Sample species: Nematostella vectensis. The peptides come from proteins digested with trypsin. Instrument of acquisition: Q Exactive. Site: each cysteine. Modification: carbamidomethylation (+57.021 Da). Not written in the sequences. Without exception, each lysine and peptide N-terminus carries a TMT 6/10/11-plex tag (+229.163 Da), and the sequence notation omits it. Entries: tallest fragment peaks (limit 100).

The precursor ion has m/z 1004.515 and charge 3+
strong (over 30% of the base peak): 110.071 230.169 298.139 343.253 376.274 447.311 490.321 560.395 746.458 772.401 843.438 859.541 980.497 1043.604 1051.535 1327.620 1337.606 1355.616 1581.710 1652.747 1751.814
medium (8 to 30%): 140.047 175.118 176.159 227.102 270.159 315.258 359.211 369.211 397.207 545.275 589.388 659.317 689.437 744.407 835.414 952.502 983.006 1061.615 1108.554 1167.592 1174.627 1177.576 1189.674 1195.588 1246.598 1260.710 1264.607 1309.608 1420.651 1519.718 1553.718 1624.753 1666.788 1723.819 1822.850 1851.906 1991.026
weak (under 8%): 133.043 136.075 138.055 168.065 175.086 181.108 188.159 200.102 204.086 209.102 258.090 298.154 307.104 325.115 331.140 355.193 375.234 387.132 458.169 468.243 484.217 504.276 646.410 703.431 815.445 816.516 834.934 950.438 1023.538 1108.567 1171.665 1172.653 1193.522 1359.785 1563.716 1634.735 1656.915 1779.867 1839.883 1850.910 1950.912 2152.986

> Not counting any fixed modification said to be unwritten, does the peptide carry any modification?
Yes, modified as follows: oxidation on W18.

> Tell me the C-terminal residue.
Residue: lysine (K).

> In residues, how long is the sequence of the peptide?
Length: 24 residues.

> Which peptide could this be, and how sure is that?
EGENLAHAGSCPEAVAQW[Oxidation]IGELAK
Certainty: 90%

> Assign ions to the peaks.
110.071 Imm-H | 133.043 Imm-C(cam) | 181.108 int AH-CO | 200.102 int AQ | 209.102 int AH | 227.102 int PE | 230.169 cleaved tag | 258.090 int CP | 298.139 int PEA | 331.140 int QW[Oxidation] | 359.211 b(1) | 376.274 y(1) | 387.132 int CPE | 397.207 int PEAV | 447.311 y(2) | 458.169 int CPEA | 468.243 int PEAVA | 545.275 b(3) | 560.395 y(3) | 659.317 b(4) | 689.437 y(4) | 744.407 a(5) | 746.458 y(5) | 772.401 b(5) | 815.445 a(6) | 843.438 b(6) | 859.541 y(6) | 952.502 a(7) | 980.497 b(7) | 1023.538 a(8) | 1043.604 y(7)-H2O | 1051.535 b(8) | 1061.615 y(7) | 1108.554 b(9) | 1167.592 a(10) | 1171.665 y(8)-H2O | 1172.653 y(8)-NH3 | 1177.576 b(10)-H2O | 1189.674 y(8) | 1195.588 b(10) | 1260.710 y(9) | 1327.620 a(11) | 1337.606 b(11)-H2O | 1355.616 b(11) | 1359.785 y(10) | 1553.718 a(13) | 1581.710 b(13) | 1624.753 a(14) | 1634.735 b(14)-H2O | 1652.747 b(14) | 1656.915 y(13) | 1723.819 a(15) | 1751.814 b(15) | 1822.850 b(16) | 1950.912 b(17) | 2152.986 b(18)